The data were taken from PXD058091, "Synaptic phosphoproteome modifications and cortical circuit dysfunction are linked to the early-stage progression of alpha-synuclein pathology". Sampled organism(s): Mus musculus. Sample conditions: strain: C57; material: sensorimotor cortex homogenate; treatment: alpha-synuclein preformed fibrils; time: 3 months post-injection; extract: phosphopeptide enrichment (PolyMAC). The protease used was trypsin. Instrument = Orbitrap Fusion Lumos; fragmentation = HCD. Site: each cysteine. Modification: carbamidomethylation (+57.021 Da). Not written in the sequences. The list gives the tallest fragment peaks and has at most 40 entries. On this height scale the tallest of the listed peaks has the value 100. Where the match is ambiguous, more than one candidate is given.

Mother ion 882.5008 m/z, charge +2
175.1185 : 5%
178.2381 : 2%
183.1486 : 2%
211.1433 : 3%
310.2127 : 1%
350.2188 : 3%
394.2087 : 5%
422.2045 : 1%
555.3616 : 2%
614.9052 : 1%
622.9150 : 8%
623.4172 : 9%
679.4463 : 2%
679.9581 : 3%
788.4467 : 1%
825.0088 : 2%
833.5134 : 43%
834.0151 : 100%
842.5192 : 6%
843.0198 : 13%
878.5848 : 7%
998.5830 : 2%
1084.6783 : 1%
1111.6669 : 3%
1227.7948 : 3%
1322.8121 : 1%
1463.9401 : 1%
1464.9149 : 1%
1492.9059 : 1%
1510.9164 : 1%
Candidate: [-17.0265]-QQS[+79.9663]LPLRPIIPLVAR, probability 90%
Modifications: cyclisation to pyroglutamate on the N-terminus and phosphorylation on S3
Formula: C78H135N22O22P
Calculated monoisotopic mass: 1762.9859 Da
Share of listed intensity explained: 37%
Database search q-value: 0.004
Protein's organism: Mus musculus
Order taken from the database: Q1-S3, P5-R7, P8-I10, P11-A14
Peak identities:
175.1185 : 5% "y1"
178.2381 : 2% "none"
183.1486 : 2% "none"
211.1433 : 3% "none"
310.2127 : 1% "int(PLV)"
350.2188 : 3% "none"
394.2087 : 5% "none"
422.2045 : 1% "b4-H3PO4"
555.3616 : 2% "y5"
614.9052 : 1% "none"
622.9150 : 8% "y11^2+"
623.4172 : 9% "y11^2+ 13C"
679.4463 : 2% "y12^2+"
679.9581 : 3% "none"
788.4467 : 1% "b7-H3PO4"
825.0088 : 2% "none"
833.5134 : 43% "prec-H3PO4^2+"
834.0151 : 100% "none"
842.5192 : 6% "none"
843.0198 : 13% "none"
878.5848 : 7% "y8"
998.5830 : 2% "b9-H3PO4"
1084.6783 : 1% "none"
1111.6669 : 3% "b10-H3PO4"
1227.7948 : 3% "y11-NH3"
1322.8121 : 1% "none"
1463.9401 : 1% "none"
1464.9149 : 1% "none"
1492.9059 : 1% "none"
1510.9164 : 1% "none"